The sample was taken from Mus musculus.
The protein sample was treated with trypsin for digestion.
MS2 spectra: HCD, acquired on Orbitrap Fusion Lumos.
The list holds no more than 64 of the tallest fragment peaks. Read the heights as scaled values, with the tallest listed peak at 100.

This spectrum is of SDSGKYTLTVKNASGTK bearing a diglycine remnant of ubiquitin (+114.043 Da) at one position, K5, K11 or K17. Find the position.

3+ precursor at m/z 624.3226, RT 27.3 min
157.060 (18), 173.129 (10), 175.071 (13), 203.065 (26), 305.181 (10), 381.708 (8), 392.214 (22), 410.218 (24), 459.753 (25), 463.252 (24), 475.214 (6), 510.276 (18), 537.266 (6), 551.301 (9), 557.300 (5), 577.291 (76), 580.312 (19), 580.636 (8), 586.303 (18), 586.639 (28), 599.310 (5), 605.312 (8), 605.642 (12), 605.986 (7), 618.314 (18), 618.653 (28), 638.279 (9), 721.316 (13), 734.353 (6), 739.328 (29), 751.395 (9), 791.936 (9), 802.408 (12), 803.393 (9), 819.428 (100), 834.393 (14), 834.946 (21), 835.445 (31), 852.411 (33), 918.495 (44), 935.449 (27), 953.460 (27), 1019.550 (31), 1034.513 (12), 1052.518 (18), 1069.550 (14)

site: K11 | peptide: SDSGKYTLTVK(gg)NASGTK. Take y7+ at 819.428, b8+ at 852.411 and y8+ at 918.495: this evidence fits K11 and not K5. Localization to K11 is in line with y3+ at 305.181, y4+ at 392.214 and y5+ at 463.252; localization to K17 is not.

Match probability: 99%
Fragment ions:
m/z 175.071: a2+
m/z 203.065: b2+
m/z 305.181: y3+
m/z 392.214: y4+
m/z 410.218: y7++
m/z 459.753: y8++
m/z 463.252: y5+
m/z 475.214: b5+
m/z 510.276: y9++
m/z 557.300: int TVK(gg)N
m/z 577.291: y6+
m/z 618.314: prec-H2O+++
m/z 618.653: prec-NH3+++
m/z 638.279: b6+
m/z 721.316: b7-H2O+
m/z 739.328: b7+
m/z 802.408: y7-NH3+
m/z 803.393: b15-H2O++
m/z 819.428: y7+
m/z 834.393: b8-H2O+
m/z 834.946: y15++
m/z 835.445: y15++ iso1
m/z 852.411: b8+
m/z 918.495: y8+
m/z 935.449: b9-H2O+
m/z 953.460: b9+
m/z 1019.550: y9+
m/z 1034.513: b10-H2O+
m/z 1052.518: b10+